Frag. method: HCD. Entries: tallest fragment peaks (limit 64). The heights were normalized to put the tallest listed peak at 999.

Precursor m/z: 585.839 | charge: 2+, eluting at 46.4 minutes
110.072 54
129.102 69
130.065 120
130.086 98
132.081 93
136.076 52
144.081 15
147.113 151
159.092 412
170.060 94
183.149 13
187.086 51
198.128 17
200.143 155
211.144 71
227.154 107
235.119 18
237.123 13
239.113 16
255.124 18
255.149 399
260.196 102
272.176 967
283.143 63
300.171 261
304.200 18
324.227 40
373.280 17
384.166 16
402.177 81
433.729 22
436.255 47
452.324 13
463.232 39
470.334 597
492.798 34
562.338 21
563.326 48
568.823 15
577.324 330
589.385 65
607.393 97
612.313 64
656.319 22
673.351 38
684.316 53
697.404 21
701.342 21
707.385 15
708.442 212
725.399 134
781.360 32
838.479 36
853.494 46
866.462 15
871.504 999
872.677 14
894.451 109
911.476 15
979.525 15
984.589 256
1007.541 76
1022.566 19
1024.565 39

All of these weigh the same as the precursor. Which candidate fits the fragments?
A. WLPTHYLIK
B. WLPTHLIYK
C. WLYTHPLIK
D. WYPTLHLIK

Which one? C, WLYTHPLIK. Matched fragment ions of the b and y series: 10 for A, 7 for B, 16 for C and 7 for D.

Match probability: 0.99
Annotated peaks: immonium H at 110.072, y1-H2O+ at 129.102, y1-NH3+ at 130.086, immonium Y at 136.076, y1+ at 147.113, immonium W at 159.092, int. PL-CO at 183.149, int. PL at 211.144, y4-NH3++ at 227.154, int. HP at 235.119, int. TH at 239.113, y2+ at 260.196, a2+ at 272.176, b2+ at 300.171, y5++ at 304.200, int. PLI at 324.227, y3+ at 373.280, int. YTH-H2O at 384.166, int. YTH at 402.177, y7++ at 436.255, y4-H2O+ at 452.324, b3+ at 463.232, y4+ at 470.334, y8++ at 492.798, precursor-NH3++ at 577.324, y5+ at 607.393, b5+ at 701.342, y6+ at 708.442, y7-H2O+ at 853.494, y7+ at 871.504, b7+ at 911.476, y8+ at 984.589, b8+ at 1024.565